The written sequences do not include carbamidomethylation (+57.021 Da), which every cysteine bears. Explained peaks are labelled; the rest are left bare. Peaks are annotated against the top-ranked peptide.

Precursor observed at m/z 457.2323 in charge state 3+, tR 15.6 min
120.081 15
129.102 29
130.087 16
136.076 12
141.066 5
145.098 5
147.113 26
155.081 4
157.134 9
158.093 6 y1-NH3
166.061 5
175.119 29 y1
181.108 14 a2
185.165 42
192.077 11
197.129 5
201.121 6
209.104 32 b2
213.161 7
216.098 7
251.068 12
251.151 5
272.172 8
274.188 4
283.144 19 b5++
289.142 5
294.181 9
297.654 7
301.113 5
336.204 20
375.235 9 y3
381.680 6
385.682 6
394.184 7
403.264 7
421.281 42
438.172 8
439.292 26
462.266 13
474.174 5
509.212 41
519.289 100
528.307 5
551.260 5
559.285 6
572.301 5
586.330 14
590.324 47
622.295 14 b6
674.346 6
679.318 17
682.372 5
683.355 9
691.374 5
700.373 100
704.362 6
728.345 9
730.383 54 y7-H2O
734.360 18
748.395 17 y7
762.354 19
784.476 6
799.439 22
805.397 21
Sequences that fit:
1. AHNELGANSTSIR	85%
Modified residues: none; Calculated mass: 1368.6746 Da; Explained intensity: 18%; Bond coverage: 5 of 12; Protein: Immunoglobulin superfamily containing leucine-rich repeat protein 2 (ISLR2, Q6UXK2); Organism: Homo sapiens; Residues whose order the peaks leave open: A1-H2, N3-L5, A7-T10, S11-I12

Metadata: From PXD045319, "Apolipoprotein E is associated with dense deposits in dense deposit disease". This one is from Homo sapiens. The protease used was trypsin.